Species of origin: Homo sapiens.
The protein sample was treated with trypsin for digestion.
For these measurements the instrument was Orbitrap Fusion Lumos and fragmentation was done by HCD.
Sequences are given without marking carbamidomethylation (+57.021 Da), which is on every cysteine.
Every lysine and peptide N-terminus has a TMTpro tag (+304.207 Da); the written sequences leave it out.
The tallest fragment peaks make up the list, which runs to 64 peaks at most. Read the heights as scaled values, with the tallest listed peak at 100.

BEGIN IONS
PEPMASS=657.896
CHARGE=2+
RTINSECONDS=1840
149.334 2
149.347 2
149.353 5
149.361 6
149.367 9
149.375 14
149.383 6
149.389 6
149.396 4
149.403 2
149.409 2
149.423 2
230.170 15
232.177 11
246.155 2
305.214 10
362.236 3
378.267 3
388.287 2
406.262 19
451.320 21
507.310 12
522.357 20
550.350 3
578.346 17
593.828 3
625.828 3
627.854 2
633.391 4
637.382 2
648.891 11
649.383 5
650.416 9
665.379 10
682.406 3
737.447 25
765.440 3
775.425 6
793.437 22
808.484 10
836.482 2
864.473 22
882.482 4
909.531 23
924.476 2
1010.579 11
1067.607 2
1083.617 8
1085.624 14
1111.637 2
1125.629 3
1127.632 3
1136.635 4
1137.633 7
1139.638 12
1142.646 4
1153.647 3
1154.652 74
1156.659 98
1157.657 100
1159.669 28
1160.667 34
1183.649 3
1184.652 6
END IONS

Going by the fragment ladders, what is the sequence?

The neutral mass calculated from the precursor m/z 657.896 and charge 2+ is 1313.777 Da.

Series: y; read from: C-terminus; start: water plus a proton (19.018):
y1 451.320: +432.302 = K(+304.21)
y2 522.357: +71.037 = A
y3 650.416: +128.059 = Q
y4 737.447: +87.031 = S
y5 808.484: +71.037 = A
y6 909.531: +101.047 = T
Going from the last y ion to the whole peptide (MH+): 405.25 = T with the terminal +304.21

The b-ion series, read from the N-terminus, with a start of 1.007 (one proton):
b1 406.262: +405.255 = T with the terminal +304.21
b2 507.310: +101.048 = T
b3 578.346: +71.036 = A
b4 665.379: +87.033 = S
b5 793.437: +128.058 = Q
b6 864.473: +71.036 = A
Whole peptide (MH+, less water) minus the last b ion: 432.30 = K(+304.21)

Peptide matched to the spectrum: TTASQAK, computed mass 1313.780 Da.

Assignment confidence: secure
Peak identities:
  737.447 y4
  909.531 y6
  793.437 b5
  864.473 b6
  451.320 y1
  522.357 y2
  406.262 b1
  578.346 b3
  507.310 b2
  648.891 precursor-H2O(2+)
  808.484 y5
  305.214 tag ion
  665.379 b4
  650.416 y3
  775.425 b5-H2O
  649.383 precursor-NH3(2+)
  633.391 y3-NH3
  550.350 a3
  765.440 a5
  378.267 a1
  836.482 a6
  637.382 a4